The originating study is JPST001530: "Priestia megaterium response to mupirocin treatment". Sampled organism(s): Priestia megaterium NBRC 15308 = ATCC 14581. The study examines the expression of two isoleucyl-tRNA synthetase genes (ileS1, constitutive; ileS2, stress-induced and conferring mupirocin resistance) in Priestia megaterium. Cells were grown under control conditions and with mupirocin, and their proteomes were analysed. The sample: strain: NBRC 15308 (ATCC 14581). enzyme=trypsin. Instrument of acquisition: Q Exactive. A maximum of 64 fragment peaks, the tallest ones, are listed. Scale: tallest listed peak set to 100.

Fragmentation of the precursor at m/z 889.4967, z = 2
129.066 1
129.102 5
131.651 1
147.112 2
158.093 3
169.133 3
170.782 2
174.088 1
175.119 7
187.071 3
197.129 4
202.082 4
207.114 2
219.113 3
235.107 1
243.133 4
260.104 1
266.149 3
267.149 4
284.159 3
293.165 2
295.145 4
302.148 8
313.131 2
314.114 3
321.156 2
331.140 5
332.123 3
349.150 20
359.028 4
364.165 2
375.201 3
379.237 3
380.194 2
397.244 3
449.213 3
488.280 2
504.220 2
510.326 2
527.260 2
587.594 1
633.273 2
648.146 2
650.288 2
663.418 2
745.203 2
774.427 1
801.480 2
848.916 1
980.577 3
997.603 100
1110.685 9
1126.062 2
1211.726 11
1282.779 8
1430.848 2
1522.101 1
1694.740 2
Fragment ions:
* 175.12 = y1 +R
* 375.20 = y3 +AE
* 488.28 = y4 +L
* 801.48 = y7 +SIL
* 997.60 = y9 +PV
* 1110.69 = y10 +I
* 1211.73 = y11 +T
* 1282.78 = y12 +A
* 202.08 = b2 +NS
* 349.15 = b3 +F
* 158.09 = y1-NH3
* 980.58 = y9-NH3
* 331.14 = b3-H2O
* 332.12 = b3-NH3
* 650.29 = b6-H2O
* 174.09 = a2
* 321.16 = a3
* 169.13 = internal PV-CO
* 197.13 = internal PV
* 207.11 = internal SF-CO
* 219.11 = internal FA
* 235.11 = internal SF
* 266.15 = internal PVS-H2O
* 267.15 = internal FF-CO
* 284.16 = internal PVS
* 295.15 = internal FF
* 397.24 = internal IPVS
* 510.33 = internal PVSIL
Leading candidate: NSFFATIPVSILLAER
How sure: very high
Lower-ranked matches: -
Calculated mass: 1776.9774 Da
Error: +0.8 ppm
Explained intensity: 76%
Backbone bonds with an ion: 10 of 15
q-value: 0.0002
Species: Priestia megaterium
Observed mass: 1776.979 Da
Order not shown by the fragments: N1-S2, P8-V9, S10-L12, A14-E15